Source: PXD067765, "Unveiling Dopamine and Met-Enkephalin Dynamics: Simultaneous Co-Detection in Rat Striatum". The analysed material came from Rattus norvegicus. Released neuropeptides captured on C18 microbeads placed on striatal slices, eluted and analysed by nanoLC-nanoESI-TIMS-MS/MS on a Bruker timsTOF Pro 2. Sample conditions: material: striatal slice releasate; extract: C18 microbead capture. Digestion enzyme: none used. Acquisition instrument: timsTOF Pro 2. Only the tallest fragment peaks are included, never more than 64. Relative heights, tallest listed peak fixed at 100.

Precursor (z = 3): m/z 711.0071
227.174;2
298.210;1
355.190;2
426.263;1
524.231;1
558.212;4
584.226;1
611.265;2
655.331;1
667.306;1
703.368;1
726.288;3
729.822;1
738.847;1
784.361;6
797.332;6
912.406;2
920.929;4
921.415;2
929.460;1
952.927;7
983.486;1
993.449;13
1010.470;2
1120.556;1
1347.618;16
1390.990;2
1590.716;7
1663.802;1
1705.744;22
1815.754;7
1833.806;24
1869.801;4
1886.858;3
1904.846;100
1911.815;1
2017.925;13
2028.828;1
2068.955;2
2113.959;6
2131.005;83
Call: LIAQDNEPEKPVADSETKM[Oxidation]
Confidence in the match: almost certain, 99%
Modified residues: oxidation on M19
Calculated monoisotopic mass: 2130.0151 Da
Error: -7.3 ppm
Intensity explained: 93%
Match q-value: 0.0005
Protein match: Excitatory amino acid transporter 1 (Slc1a3, P24942)
Taxon: Rattus norvegicus
Precursor neutral mass: 2129.999 Da
Identified fragments:
* 227.174 = b2
* 298.210 = b3
* 355.190 = internal PEK
* 426.263 = b4
* 524.231 = y4
* 611.265 = y5
* 655.331 = b6
* 703.368 = b13(2+)
* 726.288 = y6
* 729.822 = y13-H2O(2+)
* 738.847 = y13(2+)
* 784.361 = b7
* 797.332 = y7
* 920.929 = y17-CH4SO(2+)
* 921.415 = y17-CH4SO(2+)+i
* 929.460 = y9-CH4SO
* 952.927 = y17(2+)
* 983.486 = b18(2+)
* 993.449 = y9
* 1010.470 = b9
* 1120.556 = b10-H2O
* 1347.618 = y12
* 1590.716 = y14
* 1705.744 = y15
* 1815.754 = y16-H2O
* 1833.806 = y16
* 1886.858 = y17-H2O
* 1904.846 = y17
* 2017.925 = y18
* 2131.005 = precursor